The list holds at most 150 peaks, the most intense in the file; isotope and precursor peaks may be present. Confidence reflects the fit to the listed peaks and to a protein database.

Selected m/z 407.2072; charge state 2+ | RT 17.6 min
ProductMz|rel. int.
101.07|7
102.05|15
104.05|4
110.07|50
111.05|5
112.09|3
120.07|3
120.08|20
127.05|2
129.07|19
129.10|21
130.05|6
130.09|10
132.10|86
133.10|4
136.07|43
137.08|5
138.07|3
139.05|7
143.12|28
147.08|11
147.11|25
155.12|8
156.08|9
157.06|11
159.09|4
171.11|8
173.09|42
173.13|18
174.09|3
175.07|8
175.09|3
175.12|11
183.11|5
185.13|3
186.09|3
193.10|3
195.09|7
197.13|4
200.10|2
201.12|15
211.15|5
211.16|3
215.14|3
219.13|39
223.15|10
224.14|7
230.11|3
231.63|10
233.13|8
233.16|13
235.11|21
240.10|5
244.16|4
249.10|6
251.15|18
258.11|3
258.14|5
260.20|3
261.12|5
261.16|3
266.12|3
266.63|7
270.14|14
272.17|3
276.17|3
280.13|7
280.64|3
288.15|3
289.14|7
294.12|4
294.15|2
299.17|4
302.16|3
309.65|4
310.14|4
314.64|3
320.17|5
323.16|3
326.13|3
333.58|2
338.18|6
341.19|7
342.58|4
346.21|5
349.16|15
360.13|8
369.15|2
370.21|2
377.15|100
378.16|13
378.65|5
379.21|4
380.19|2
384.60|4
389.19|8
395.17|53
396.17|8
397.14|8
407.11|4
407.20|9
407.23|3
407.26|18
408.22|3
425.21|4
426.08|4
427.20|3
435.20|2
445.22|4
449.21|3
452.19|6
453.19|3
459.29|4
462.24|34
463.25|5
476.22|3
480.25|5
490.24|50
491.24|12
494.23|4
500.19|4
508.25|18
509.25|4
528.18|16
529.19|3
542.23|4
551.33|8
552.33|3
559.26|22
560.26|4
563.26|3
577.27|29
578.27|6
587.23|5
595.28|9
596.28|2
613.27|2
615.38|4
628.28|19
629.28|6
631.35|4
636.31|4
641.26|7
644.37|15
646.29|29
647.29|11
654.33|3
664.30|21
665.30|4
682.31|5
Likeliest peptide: EQHISSL
Confidence: fairly confident, 95%
Next best: none in contention
Chemical formula: C34H56N10O13; Theoretical neutral mass: 812.4028 Da; Backbone bonds with an ion: 5 of 6; Source protein: Myosin heavy chain, striated muscle-like isoform X1 (LOC116299520, A0A6P8IE54); Neutral mass: 812.400 Da; Termini: one end was not made by the enzyme
Fragment annotation:
y1 132.10
y2 219.13
b2 258.11
b3 395.17
b4 508.25
b5 595.28
b6 682.31
y2-H2O 201.12
y3-H2O 288.15
b2-H2O 240.10
b3-H2O 377.15
b4-H2O 490.24
b5-H2O 577.27
b5-H2O^2 289.14
b6-H2O 664.30
a1 102.05
a2 230.11
a4 480.25
int. HIS-H2O 320.17
int. HIS 338.18
int. QHI 379.21
int. HISS 425.21
imm. Q 101.07
imm. H 110.07
y1 isotope 133.10
b3-H2O isotope 378.16
b3 isotope 396.17
b4-H2O isotope 491.24
b4 isotope 509.25
b5-H2O isotope 578.27
b6-H2O isotope 665.30

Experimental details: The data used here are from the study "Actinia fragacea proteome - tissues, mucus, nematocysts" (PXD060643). Sample species: Actinia fragacea. Sample details: extract: SDT buffer protein extract, trypsin digest. Protease: trypsin. Fragmentation was carried out by HCD, with Q Exactive HF as the instrument.